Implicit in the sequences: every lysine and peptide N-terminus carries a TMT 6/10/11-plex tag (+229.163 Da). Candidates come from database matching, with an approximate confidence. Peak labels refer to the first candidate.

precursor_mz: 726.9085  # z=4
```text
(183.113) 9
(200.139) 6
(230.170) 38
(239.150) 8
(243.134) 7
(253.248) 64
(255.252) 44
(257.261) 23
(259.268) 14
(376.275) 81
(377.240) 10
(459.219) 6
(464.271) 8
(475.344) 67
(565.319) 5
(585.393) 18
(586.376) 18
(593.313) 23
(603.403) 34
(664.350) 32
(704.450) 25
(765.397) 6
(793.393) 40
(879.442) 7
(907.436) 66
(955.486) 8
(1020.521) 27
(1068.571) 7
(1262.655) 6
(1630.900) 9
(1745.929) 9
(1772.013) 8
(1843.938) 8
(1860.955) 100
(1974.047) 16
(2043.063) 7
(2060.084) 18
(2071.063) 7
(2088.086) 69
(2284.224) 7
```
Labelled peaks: y1 = 376.275, y2 = 475.344, y3 = 603.403, y4 = 704.450, y13 = 1772.013, b1 = 377.240, b2 = 464.271, b3 = 593.313, b4 = 664.350, b5 = 793.393, b6 = 907.436, b7 = 1020.521, b9 = 1262.655, b12 = 1630.900, b13 = 1745.929, b14 = 1860.955, b15 = 1974.047, b16 = 2088.086, y3-H2O = 585.393, y3-NH3 = 586.376, b14-NH3 = 1843.938, b16-NH3 = 2071.063, a3 = 565.319, a5 = 765.397, a6 = 879.442, a16 = 2060.084, LE internal = 243.134, intact tag = 230.170
Candidate: FSEAENLLEIVRDDLNLTQVK (confidence 99%)
Explained intensity: 79%; Bond coverage: 18 of 20; Species: Pisum sativum; Residues the ladder does not order: I10-R12

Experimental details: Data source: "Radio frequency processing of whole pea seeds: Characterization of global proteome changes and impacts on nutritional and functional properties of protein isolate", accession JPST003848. The sample comes from Lathyrus oleraceus subsp. oleraceus. Sample conditions: material: seed protein isolate. Proteolysis: trypsin. What were the spectra measured on? Q Exactive.